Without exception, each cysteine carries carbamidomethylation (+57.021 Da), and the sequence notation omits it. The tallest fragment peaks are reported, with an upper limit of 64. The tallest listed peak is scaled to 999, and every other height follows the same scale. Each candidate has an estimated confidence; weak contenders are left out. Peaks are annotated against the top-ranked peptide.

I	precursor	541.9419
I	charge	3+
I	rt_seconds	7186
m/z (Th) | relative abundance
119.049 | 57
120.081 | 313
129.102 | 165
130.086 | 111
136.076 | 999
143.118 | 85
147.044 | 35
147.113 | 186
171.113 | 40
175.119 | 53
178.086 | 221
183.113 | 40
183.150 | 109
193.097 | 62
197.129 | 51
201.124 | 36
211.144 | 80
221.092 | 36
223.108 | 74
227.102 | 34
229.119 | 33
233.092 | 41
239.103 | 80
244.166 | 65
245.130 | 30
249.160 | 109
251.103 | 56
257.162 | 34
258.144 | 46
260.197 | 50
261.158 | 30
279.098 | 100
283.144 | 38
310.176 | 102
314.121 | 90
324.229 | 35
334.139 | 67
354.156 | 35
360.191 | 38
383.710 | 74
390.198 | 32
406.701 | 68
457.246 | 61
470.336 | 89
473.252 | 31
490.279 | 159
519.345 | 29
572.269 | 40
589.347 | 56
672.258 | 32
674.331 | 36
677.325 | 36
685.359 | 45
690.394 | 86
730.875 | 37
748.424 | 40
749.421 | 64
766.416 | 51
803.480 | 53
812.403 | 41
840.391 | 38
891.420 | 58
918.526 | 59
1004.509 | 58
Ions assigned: 147.11 y1 | 310.18 y2 | 457.25 y3 | 572.27 y4 | 685.36 y5 | 674.33 y10²⁺ | 730.88 y11²⁺ | 677.33 b5 | 840.39 b6 | 129.10 y1-H2O | 130.09 y1-NH3 | 766.42 y6-H2O | 383.71 y6-H2O²⁺ | 249.16 a2 | 812.40 prec²⁺ | 201.12 int LD-CO | 229.12 int LD | 120.08 F immonium | 136.08 Y immonium
Potential peptides:
1. YLDREYVLDFYK (very high, 99%)
Elemental formula: C78H110N16O22 | Precursor error: +3.6 ppm | Explained intensity: 48% | Bond coverage: 9 of 11 | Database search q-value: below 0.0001 | Organism: Caenorhabditis elegans | Observed mass: 1622.804 Da

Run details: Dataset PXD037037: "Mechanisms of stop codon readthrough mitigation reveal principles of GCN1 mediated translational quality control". Organisms in this study: Caenorhabditis elegans and Homo sapiens. Proteins were proteolysed with trypsin. Acquisition details: instrument Q Exactive HF, fragmentation HCD.